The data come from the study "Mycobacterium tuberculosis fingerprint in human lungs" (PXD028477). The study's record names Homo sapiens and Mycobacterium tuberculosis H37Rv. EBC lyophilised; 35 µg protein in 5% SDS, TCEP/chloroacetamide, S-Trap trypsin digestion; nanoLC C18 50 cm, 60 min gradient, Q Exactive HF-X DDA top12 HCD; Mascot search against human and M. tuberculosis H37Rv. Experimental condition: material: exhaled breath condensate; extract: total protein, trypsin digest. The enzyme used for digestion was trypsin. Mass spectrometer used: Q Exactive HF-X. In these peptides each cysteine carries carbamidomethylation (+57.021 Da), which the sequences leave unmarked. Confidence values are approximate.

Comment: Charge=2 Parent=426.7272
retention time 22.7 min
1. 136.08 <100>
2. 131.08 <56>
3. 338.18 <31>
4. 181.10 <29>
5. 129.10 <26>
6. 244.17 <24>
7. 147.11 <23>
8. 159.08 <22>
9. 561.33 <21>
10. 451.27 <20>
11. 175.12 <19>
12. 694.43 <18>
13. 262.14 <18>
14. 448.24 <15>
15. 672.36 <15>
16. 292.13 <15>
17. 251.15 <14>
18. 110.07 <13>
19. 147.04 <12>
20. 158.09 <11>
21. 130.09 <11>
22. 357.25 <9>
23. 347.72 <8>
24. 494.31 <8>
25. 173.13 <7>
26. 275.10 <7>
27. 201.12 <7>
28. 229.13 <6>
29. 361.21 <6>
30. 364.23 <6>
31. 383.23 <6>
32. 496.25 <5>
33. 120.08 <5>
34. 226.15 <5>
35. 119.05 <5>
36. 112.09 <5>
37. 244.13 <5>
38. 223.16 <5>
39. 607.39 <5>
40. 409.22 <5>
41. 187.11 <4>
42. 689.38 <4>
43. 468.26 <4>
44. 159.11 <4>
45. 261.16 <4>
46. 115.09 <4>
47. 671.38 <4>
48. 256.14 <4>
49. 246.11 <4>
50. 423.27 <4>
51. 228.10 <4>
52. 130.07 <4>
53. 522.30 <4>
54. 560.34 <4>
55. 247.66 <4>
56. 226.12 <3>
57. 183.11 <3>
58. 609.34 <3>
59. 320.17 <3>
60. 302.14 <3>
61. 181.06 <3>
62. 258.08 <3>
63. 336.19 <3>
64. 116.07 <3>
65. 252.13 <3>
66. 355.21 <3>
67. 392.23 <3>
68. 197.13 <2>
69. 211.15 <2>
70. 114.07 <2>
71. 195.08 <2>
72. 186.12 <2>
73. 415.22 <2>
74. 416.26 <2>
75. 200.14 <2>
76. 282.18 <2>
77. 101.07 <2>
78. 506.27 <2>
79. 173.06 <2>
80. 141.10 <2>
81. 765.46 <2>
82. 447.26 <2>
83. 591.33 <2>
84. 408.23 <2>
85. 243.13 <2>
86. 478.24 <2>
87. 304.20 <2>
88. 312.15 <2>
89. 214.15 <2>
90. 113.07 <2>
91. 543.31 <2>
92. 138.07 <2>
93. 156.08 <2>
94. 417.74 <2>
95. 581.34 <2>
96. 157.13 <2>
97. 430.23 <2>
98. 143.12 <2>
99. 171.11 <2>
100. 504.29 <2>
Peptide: YQISVN(+0.98)K
Est. probability: 98%
Molecular formula: C38H61N9O13 | Precursor error: +1.1 ppm | Cleavages seen: 6 of 6 | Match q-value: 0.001 | Taxon: Homo sapiens | Precursor neutral mass: 851.440 Da
Identified fragments:
101.07,imm(Q)
129.10,y1-H2O
130.09,y1-NH3
136.08,imm(Y)
147.11,y1
244.13,y2-H2O
262.14,y2
275.10,b2-NH3
292.13,b2
302.14,int(SVN(+0.98))
336.19,y6-H2O++
361.21,y3
415.22,int(ISVN(+0.98))
430.23,y4-H2O
448.24,y4
543.31,y5-H2O
561.33,y5
671.38,y6-H2O
672.36,y6-NH3
689.38,y6